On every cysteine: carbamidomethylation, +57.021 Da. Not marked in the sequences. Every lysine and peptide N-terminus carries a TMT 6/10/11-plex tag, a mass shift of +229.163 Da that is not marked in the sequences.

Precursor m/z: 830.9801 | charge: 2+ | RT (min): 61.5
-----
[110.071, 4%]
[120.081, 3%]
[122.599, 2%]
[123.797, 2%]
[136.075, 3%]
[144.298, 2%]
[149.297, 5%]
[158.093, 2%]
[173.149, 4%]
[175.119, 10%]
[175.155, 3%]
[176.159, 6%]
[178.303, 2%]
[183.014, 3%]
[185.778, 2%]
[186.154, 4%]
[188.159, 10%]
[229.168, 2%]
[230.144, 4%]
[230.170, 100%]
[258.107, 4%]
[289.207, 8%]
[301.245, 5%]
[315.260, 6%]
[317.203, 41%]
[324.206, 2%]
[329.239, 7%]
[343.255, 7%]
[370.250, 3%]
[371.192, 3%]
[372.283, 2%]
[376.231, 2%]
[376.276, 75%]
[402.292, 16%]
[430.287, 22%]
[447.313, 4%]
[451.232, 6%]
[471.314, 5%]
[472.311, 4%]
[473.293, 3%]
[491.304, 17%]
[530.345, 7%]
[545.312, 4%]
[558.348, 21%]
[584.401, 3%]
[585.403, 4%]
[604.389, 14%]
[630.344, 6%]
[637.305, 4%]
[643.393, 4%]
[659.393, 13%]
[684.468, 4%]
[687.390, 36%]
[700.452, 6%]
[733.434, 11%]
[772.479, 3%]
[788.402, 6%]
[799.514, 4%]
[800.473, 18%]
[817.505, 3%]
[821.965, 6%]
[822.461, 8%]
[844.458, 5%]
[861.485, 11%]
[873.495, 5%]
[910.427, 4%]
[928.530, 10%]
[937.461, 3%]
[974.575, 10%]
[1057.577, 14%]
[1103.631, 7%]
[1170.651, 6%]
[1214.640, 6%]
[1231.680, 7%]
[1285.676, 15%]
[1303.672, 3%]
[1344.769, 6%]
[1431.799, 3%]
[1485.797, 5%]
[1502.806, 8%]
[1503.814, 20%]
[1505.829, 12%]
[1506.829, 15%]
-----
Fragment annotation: {"376.276": "y1", "491.304": "y2", "604.389": "y3", "733.434": "y4", "861.485": "y5", "974.575": "y6", "1103.631": "y7", "1231.680": "y8", "1344.769": "y9", "317.203": "b1", "430.287": "b2", "558.348": "b3", "687.390": "b4", "800.473": "b5", "928.530": "b6", "1057.577": "b7", "1170.651": "b8", "1285.676": "b9", "473.293": "y2-H2O", "844.458": "y5-NH3", "1214.640": "y8-NH3", "289.207": "a1", "402.292": "a2", "530.345": "a3", "659.393": "a4", "772.479": "a5", "822.461": "precursor-NH3 2+", "258.107": "int. QE", "371.192": "int. IQE", "230.170": "intact tag"}
ID: SIQEIQELDK - 0.99
Elemental formula: C67[13C]8H127N15[15N]2O24 | Theoretical neutral mass: 1659.9449 Da | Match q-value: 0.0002 | Order not fixed by the main ion series: none

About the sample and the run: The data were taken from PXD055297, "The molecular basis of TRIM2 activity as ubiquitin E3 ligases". The study covers Homo sapiens and Mus musculus. Sample conditions: method: TMT isobaric labelling, high pH reversed-phase fractionation, nanoLC-MS/MS DDA; fraction: fraction 10. Enzyme: trypsin. Spectra were acquired by HCD fragmentation.